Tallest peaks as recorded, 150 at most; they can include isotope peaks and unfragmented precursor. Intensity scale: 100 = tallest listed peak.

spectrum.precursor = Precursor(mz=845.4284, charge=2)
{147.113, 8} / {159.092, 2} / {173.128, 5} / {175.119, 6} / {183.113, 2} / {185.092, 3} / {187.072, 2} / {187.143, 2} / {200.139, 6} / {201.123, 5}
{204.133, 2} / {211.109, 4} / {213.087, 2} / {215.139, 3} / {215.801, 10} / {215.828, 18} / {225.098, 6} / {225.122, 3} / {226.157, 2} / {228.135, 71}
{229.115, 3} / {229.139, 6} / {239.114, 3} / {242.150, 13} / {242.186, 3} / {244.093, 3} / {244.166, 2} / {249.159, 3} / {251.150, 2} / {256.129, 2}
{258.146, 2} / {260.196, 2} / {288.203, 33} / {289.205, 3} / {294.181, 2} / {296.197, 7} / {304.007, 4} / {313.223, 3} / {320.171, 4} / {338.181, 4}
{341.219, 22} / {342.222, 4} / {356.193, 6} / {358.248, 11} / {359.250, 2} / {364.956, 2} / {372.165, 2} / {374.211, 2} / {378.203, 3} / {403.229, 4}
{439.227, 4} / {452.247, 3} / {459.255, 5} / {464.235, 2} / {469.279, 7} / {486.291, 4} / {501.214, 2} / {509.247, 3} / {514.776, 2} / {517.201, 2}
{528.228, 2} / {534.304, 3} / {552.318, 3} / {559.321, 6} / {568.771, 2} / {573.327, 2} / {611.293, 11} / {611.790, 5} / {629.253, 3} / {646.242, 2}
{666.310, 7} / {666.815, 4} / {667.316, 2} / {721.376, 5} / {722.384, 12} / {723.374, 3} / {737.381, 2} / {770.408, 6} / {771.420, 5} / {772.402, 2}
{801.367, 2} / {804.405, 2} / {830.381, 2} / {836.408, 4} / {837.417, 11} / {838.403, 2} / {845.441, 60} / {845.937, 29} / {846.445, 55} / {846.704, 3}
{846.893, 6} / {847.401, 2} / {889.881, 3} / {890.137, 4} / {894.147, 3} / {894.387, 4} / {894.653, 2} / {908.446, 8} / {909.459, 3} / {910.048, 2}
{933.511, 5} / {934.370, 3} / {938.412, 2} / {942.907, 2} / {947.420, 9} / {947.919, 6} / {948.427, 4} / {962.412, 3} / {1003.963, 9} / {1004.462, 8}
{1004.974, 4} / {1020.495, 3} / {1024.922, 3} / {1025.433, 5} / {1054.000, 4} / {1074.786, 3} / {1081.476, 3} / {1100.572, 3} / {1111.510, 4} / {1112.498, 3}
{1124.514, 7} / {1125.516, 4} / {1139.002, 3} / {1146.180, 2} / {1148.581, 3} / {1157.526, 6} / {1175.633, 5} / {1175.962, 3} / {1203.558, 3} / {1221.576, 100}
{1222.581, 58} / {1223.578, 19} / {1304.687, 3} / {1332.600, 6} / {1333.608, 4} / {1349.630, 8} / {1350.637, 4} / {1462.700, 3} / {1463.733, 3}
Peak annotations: y1 (175.119), y2 (288.203), y3 (403.229), y5 (559.321), y6 (722.384), y7 (837.417), y8 (908.446), y10 (1124.514), y11 (1221.576), y11^2 (611.293), y12 (1349.630), y13 (1462.700), b2 (228.135), b3 (341.219), b4 (469.279), y11-18 (1203.558), y12-17 (1332.600), y12-18^2 (666.310), b2-17 (211.109), b4-17 (452.247), a2 (200.139), a3 (313.223), internal PS (185.092), internal AD (187.072), internal IQ (242.150), internal NIQ (356.193), b2 M+1 (229.139), y2 M+1 (289.205), b3 M+1 (342.222), y11^2 M+1 (611.790), y12-18^2 M+1 (666.815), y12-18^2 M+2 (667.316), y10 M+1 (1125.516), y11 M+1 (1222.581), y11 M+2 (1223.578), y12-17 M+1 (1333.608), y12 M+1 (1350.637)
Peptide call: LNIQPSEADYGVDIR 0.99
Modified residues: none
Chemical formula: C73H116N20O26
Calculated monoisotopic mass: 1688.8370 Da
Precursor error: +3.1 ppm
Share of listed intensity explained: 48%
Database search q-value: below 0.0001
Protein match: UDP-glucose ceramide glucosyltransferase-like 1 (UGGT1, A0AAA9TE87)
Position in protein: 440-454
Taxon: Bos taurus
Neutral mass: 1688.842 Da
Stretches of unproven order: L1-N2, S6-E7, G11-V12

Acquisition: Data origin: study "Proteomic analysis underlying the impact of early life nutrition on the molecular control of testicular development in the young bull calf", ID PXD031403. The sample analysed here came from Bos taurus. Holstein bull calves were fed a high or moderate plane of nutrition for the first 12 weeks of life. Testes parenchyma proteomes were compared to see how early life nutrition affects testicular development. Conditions of this sample: material: testes parenchyma. The peptides result from digestion with trypsin. Acquired on Q Exactive with HCD.